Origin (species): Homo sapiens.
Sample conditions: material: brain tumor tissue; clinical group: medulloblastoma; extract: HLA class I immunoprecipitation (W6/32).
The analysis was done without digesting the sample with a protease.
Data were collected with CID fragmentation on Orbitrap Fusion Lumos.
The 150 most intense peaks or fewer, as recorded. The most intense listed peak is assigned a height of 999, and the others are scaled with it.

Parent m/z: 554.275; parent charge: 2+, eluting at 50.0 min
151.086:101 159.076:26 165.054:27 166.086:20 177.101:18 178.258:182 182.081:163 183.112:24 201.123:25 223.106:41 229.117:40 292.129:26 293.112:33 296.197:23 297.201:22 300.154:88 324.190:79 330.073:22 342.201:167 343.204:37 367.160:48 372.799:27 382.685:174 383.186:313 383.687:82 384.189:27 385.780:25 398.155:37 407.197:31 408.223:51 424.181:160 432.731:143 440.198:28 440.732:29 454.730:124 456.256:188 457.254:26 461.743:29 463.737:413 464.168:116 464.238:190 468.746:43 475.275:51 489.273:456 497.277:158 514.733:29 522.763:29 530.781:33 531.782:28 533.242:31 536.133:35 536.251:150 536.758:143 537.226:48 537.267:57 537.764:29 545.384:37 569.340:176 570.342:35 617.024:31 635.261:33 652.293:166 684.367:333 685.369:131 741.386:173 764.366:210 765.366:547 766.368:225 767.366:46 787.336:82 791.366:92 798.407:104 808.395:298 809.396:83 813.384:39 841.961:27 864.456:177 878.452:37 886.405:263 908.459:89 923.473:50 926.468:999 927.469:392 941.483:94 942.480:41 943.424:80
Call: DAIRIDGGQY
Est. probability: 99%
Elemental formula: C47H74N14O17 | Calculated mass: 1106.5356 Da | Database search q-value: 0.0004 | Protein: Titin (TTN, Q8WZ42) | Residues: 24614-24623 | Taxon: Homo sapiens | Measured neutral mass: 1106.535 Da
Explained peaks:
a2: 159.08
y1: 182.08
ID-CO internal: 201.12
ID internal: 229.12
y2-H2O: 292.13
y2-NH3: 293.11
b3: 300.15
y3: 367.16
y4: 424.18
b9-H2O^2+: 454.73
b4: 456.26
b9^2+: 463.74
b9^2+ isotope: 464.24
b5: 569.34
b5 isotope: 570.34
y6-NH3: 635.26
y6: 652.29
b6: 684.37
b6 isotope: 685.37
b7: 741.39
y7-NH3: 791.37
b8: 798.41
y7: 808.40
y7 isotope: 809.40
b9-H2O: 908.46
b9: 926.47
b9 isotope: 927.47